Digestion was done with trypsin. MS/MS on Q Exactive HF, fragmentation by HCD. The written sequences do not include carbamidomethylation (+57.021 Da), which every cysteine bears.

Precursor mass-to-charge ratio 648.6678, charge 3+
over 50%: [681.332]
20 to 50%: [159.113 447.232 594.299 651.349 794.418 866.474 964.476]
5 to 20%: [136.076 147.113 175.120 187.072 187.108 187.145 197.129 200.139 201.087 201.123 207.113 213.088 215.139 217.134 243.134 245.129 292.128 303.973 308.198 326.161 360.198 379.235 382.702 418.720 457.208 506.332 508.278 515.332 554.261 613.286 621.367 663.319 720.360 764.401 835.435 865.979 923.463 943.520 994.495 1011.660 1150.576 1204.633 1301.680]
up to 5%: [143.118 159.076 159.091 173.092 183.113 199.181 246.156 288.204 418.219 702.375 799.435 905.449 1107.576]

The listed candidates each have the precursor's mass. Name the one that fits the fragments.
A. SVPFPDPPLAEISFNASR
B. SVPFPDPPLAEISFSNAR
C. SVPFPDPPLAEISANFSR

B fits best.

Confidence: high, 99%
Interpreted peaks:
y1+ +R	175.120
y2+ +A	246.156
y3+ +N	360.198
y4+ +S	447.232
y5+ +F	594.299
y6+ +S	681.332
y7+ +I	794.418
y8+ +E	923.463
y9+ +A	994.495
y10+ +L	1107.576
y11+ +P	1204.633
y12+ +P	1301.680
y12++	651.349
b2+ +SV	187.108
b11+	1150.576
y6-H2O+	663.319
y8-H2O+	905.449
a2+	159.113
internal AE-CO	173.092
internal IS-H2O	183.113
internal VP	197.129
internal AE	201.087
internal IS	201.123
internal PD	213.088
internal EI-CO	215.139
internal PF-CO	217.134
internal EI	243.134
internal PF	245.129
internal PPL	308.198
internal PPLA	379.235
internal PFPD	457.208
internal PPLAE	508.278
internal PFPDP	554.261